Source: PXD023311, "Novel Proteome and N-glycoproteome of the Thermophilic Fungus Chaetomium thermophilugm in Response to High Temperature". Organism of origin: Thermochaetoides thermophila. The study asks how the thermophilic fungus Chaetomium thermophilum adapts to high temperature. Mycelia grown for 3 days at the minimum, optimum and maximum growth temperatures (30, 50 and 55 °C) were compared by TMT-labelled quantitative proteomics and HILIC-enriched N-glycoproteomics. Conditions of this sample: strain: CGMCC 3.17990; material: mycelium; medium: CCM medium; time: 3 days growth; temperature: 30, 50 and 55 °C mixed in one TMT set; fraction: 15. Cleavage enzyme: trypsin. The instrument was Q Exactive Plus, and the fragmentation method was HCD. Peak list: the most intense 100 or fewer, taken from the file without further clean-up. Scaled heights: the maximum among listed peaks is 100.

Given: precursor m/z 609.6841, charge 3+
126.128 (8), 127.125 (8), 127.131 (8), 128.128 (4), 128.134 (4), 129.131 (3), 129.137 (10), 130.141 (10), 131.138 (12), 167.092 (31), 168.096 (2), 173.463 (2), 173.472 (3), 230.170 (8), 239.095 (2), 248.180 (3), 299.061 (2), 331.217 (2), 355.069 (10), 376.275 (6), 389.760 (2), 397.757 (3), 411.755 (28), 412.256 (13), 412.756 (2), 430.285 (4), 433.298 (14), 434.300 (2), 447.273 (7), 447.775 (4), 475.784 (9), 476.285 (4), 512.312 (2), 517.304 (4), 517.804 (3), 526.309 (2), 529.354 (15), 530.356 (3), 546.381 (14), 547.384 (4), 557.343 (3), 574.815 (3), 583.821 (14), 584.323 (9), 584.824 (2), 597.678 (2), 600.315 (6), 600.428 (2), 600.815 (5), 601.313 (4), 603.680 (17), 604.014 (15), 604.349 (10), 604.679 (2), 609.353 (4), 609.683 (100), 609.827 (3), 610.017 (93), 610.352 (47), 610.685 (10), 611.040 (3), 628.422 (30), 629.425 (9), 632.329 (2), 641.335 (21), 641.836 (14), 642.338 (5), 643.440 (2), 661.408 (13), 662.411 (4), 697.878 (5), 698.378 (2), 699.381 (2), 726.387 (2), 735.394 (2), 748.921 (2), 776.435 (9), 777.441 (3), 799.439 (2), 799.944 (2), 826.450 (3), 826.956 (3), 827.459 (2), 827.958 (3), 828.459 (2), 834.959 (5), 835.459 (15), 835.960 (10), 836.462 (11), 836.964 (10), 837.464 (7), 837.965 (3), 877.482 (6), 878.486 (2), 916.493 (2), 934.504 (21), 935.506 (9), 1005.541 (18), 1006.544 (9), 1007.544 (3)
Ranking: {"[TMT6plex]-TVVVH[Carbamidomethyl]AGTDDLGK[TMT6plex]": 0.90}
PTMs: a TMT 6/10/11-plex tag on the N-terminus, carbamidomethylation on H5 and a TMT 6/10/11-plex tag on K13; Calculated monoisotopic mass: 1826.0304 Da; Precursor mass error: +0.1 ppm; Matched intensity: 82%; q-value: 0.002; Protein: Superoxide dismutase [Cu-Zn] (CTHT_0013440, G0S1F8); Location: 117-129; Precursor neutral mass: 1826.030 Da; Residues the ladder does not order: none
Assigned peaks:
y1: 376.275
y2: 433.298
y3: 546.381
y4: 661.408
y5: 776.435
y6: 877.482
y7: 934.504
y8: 1005.541
y9^2: 600.315
y12^2: 748.921
b1: 331.217
b2: 430.285
b3: 529.354
b4: 628.422
b5^2: 411.755
b6^2: 447.273
b7^2: 475.784
b8^2: 526.309
b9^2: 583.821
b10^2: 641.335
b11^2: 697.878
b12^2: 726.387
y7-H2O: 916.493
b8-H2O^2: 517.304
b9-H2O^2: 574.815
b10-H2O^2: 632.329
a4: 600.428
p-H2O^3: 603.680
p^3: 609.683
cleaved tag: 230.170
tag reporter: 126.128
tag reporter: 127.125
tag reporter: 127.131
tag reporter: 128.128
tag reporter: 128.134
tag reporter: 129.131
tag reporter: 129.137
tag reporter: 130.141
tag reporter: 131.138
b5^2 isotope: 412.256
b5^2 2nd isotope: 412.756
y2 isotope: 434.300
b6^2 isotope: 447.775
b7^2 isotope: 476.285
b8-H2O^2 isotope: 517.804
b3 isotope: 530.356
y3 isotope: 547.384
b9^2 isotope: 584.323
b9^2 2nd isotope: 584.824
y9^2 isotope: 600.815
y9^2 2nd isotope: 601.313
p-H2O^3 isotope: 604.014
p-H2O^3 2nd isotope: 604.349
p-H2O^3 3rd isotope: 604.679
p^3 isotope: 610.017
p^3 2nd isotope: 610.352
p^3 3rd isotope: 610.685
b4 isotope: 629.425
b10^2 isotope: 641.836
b10^2 2nd isotope: 642.338
y4 isotope: 662.411
b11^2 isotope: 698.378
y5 isotope: 777.441
y6 isotope: 878.486
y7 isotope: 935.506
y8 isotope: 1006.544
y8 2nd isotope: 1007.544